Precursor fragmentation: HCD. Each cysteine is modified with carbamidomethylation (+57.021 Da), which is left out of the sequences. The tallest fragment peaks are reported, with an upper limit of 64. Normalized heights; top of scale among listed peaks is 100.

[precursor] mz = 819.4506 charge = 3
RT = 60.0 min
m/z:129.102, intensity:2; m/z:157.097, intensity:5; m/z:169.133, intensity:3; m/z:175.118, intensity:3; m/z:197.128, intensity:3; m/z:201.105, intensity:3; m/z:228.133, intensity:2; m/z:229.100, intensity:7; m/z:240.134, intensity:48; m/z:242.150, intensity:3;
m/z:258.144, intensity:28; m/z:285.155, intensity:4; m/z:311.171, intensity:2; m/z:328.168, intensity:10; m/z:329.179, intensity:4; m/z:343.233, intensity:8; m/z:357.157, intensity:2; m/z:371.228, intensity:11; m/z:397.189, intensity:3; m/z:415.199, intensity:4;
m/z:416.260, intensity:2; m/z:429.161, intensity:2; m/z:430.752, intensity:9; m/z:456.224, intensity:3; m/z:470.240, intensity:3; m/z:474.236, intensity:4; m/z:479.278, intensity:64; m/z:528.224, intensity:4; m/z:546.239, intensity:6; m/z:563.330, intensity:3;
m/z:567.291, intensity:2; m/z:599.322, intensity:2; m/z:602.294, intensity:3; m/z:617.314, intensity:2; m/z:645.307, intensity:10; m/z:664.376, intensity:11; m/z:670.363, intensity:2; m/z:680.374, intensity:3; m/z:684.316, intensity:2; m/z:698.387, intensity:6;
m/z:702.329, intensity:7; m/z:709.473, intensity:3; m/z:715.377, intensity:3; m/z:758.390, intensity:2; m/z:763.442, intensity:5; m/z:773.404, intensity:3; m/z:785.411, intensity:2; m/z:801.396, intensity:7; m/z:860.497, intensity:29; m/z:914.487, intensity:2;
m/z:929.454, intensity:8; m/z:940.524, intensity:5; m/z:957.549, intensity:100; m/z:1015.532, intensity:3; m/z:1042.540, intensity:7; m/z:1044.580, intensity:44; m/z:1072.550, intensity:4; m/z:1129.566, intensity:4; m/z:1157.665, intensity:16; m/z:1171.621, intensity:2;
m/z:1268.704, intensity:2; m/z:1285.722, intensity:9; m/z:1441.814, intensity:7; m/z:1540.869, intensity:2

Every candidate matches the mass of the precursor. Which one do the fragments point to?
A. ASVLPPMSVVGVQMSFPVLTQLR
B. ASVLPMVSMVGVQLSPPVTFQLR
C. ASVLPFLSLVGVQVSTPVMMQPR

Candidate B. A count of matched b and y ions gives 4 for A, 21 for B and 4 for C.

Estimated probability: 0.99
Fragment assignments: 129.102 -> int(VG-CO), 157.097 -> int(VG), 169.133 -> int(PV-CO), 175.118 -> y1, 197.128 -> int(PV), 201.105 -> int(PM-CO), 228.133 -> int(VQ), 229.100 -> int(PM), 240.134 -> b3-H2O, 242.150 -> int(QL), 258.144 -> b3, 285.155 -> int(GVQ), 311.171 -> int(QLS-H2O), 328.168 -> int(PMV), 329.179 -> int(QLS), 343.233 -> a4, 371.228 -> b4, 415.199 -> int(PMVS), 416.260 -> y3, 430.752 -> y7^2, 479.278 -> y8^2, 546.239 -> int(PMVSM), 563.330 -> y4, 599.322 -> b6, 645.307 -> int(PMVSMV), 664.376 -> y5, 680.374 -> b7-H2O, 698.387 -> b7, 763.442 -> y6, 860.497 -> y7, 940.524 -> y8-NH3, 957.549 -> y8, 1015.532 -> b10, 1044.580 -> y9, 1072.550 -> b11, 1157.665 -> y10, 1171.621 -> b12, 1268.704 -> y11-NH3, 1285.722 -> y11, 1441.814 -> y13, 1540.869 -> y14